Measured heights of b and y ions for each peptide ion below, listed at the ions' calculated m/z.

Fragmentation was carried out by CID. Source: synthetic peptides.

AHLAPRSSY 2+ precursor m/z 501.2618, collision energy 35
182.081[6] y_1
209.103[67] b_2
305.153[2] y_5++
322.187[54] b_3
393.224[24] b_4
397.214[1] y_7++
410.725[16] b_8++
465.743[29] y_8++
490.277[1] b_5
512.246[1] y_4
609.299[42] y_5
680.336[70] y_6
793.420[100] y_7
820.442[3] b_8

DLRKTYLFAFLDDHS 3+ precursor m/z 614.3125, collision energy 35
229.118[2] b_2
237.085[2] y_4++
243.109[5] y_2
293.627[1] y_5++
358.136[14] y_3
367.161[2] y_6++
385.219[4] b_3
389.216[2] b_6++
402.680[1] y_7++
445.758[16] b_7++
473.163[18] y_4
476.214[3] y_8++
513.314[5] b_4
519.293[31] b_8++
532.756[11] y_9++
554.811[29] b_9++
586.247[100] y_5
628.345[16] b_10++
684.887[12] b_11++
728.859[1] y_12++
733.315[65] y_6
742.401[52] b_12++
777.425[6] b_6
799.914[49] b_13++
804.352[47] y_7
806.910[2] y_13++
863.452[1] y_14++
868.444[2] b_14++
890.509[13] b_7
951.421[26] y_8
1037.578[4] b_8
1064.505[3] y_9
1108.615[4] b_9

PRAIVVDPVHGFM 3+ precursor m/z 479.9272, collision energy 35
150.058[4] y_1
219.645[1] b_4++
254.161[1] b_2
269.179[8] b_5++
297.127[1] y_2
318.713[26] b_6++
344.168[43] y_6++
376.227[59] b_7++
401.681[41] y_7++
424.753[2] b_8++
438.282[12] b_4
451.215[32] y_8++
491.207[1] y_4
537.351[41] b_5
542.817[3] b_10++
571.327[5] b_11++
590.276[2] y_5
636.419[20] b_6
644.862[100] b_12++
687.328[46] y_6
751.446[14] b_7
802.355[30] y_7
901.424[5] y_8

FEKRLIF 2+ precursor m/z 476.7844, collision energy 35
166.086[14] y_1
277.118[22] b_2
279.170[3] y_2
337.703[3] b_5++
338.729[31] y_5++
392.254[6] y_3
394.245[100] b_6++
403.250[25] y_6++
548.355[8] y_4
561.314[6] b_4
674.398[6] b_5
676.450[44] y_5
787.482[14] b_6
805.493[6] y_6

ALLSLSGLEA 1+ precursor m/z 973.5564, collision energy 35
385.245[1] b_4
389.203[2] y_4
476.235[8] y_5
498.329[11] b_5
585.361[9] b_6
589.319[9] y_6
642.382[20] b_7
676.351[10] y_7
755.466[51] b_8
789.435[10] y_8
884.509[100] b_9

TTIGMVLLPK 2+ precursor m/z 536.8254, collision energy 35
203.103[21] b_2
244.166[35] y_2
316.187[4] b_3
357.250[51] y_3
373.208[6] b_4
379.236[2] y_7++
435.778[54] y_8++
470.334[14] y_4
486.302[10] y_9++
504.249[7] b_5
569.402[21] y_5
603.317[6] b_6
700.443[18] y_6
716.401[29] b_7
757.464[98] y_7
829.485[28] b_8
870.548[100] y_8
926.538[4] b_9

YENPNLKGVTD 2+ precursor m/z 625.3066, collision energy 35
235.092[25] y_2
260.142[3] y_5++
293.113[39] b_2
334.161[2] y_3
373.706[4] y_7++
391.182[3] y_4
407.156[33] b_3
422.232[5] y_8++
458.730[3] b_8++
479.254[41] y_9++
504.209[4] b_4
508.264[6] b_9++
519.277[18] y_5
543.775[5] y_10++
558.788[81] b_10++
618.252[2] b_5
632.361[2] y_6
731.336[21] b_6
746.404[6] y_7
843.457[100] y_8
859.431[9] b_7
916.452[3] b_8
957.500[75] y_9
1015.521[61] b_9
1086.543[1] y_10
1116.568[2] b_10

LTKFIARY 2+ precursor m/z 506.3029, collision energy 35
182.081[4] y_1
215.139[6] b_2
245.655[5] b_4++
338.182[5] y_2
343.234[9] b_3
399.237[91] y_6++
409.219[23] y_3
415.766[30] b_7++
449.761[37] y_7++
490.302[19] b_4
522.303[42] y_4
603.386[6] b_5
669.372[100] y_5
674.424[2] b_6
797.467[22] y_6
830.525[4] b_7
898.515[2] y_7

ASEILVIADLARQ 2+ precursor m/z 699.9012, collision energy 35
288.119[1] b_3
303.178[30] y_2
374.215[17] y_3
401.203[3] b_4
443.261[1] y_8++
487.299[10] y_4
514.287[13] b_5
556.345[4] y_10++
602.326[36] y_5
613.356[29] b_6
620.867[23] y_11++
626.867[100] b_12++
664.383[22] y_12++
673.363[41] y_6
726.440[15] b_7
786.447[27] y_7
797.477[27] b_8
885.515[16] y_8
912.504[9] b_9
998.599[7] y_9
1025.588[15] b_10
1096.625[37] b_11
1111.683[3] y_10
1240.726[1] y_11
1252.726[95] b_12

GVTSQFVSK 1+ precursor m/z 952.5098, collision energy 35
333.213[18] y_3
345.177[15] b_4
473.235[14] b_5
480.282[83] y_4
608.340[41] y_5
620.304[74] b_6
695.372[67] y_6
719.372[89] b_7
796.420[100] y_7
806.404[48] b_8